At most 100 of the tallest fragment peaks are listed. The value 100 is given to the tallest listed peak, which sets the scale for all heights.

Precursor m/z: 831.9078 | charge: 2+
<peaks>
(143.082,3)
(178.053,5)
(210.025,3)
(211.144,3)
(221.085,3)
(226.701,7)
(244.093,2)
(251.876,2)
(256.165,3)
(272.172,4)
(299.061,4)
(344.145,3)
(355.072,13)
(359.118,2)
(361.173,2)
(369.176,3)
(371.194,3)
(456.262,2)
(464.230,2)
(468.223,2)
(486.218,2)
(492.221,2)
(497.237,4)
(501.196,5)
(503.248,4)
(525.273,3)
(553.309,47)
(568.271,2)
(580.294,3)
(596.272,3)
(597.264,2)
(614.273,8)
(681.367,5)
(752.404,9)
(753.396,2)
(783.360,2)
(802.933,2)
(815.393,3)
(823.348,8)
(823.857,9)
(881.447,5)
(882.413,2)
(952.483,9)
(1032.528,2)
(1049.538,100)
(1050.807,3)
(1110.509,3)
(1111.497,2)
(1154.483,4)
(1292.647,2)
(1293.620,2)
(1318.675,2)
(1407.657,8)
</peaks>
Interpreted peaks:
mz,ion
1049.538,y10
553.309,y5
752.404,y7
952.483,y9
1407.657,y13
614.273,b6
681.367,y6
881.447,y8
497.237,internal PAEAQ
272.172,y2
525.273,y10^2
371.194,b4
1110.509,b11
143.082,b2
369.176,internal PAEA
256.165,b3
596.272,b6-H2O
580.294,y11-H2O^2
344.145,internal LDD
486.218,b5
456.262,y4
359.118,internal DDQ
244.093,internal DQ
Potential peptides:
1) AALDDQPAEAQPPSPR (prob. 0.99)
Modifications: none | Elemental formula: C70H111N21O26 | Monoisotopic mass: 1661.8009 Da | Intensity explained: 69% | Cleavages seen: 12 of 15 | Source protein: Ubiquitin carboxyl-terminal hydrolase 20 (USP20, Q9Y2K6) | Protein's organism: Homo sapiens | Precursor neutral mass: 1661.801 Da | Residues whose order the peaks leave open: P13-S14, P15-R16

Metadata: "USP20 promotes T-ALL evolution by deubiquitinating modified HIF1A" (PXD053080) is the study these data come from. Source species: Homo sapiens. Sample conditions: material: cell lysate immunoprecipitate; genotype: USP20-Flag overexpression; treatment: anti-Flag (USP20-Flag) pull-down. Protein digestion was performed with trypsin. Acquisition was done on Orbitrap Exploris 480. Fragment m/z values are singly charged equivalents where a charge could be assigned, and as recorded otherwise.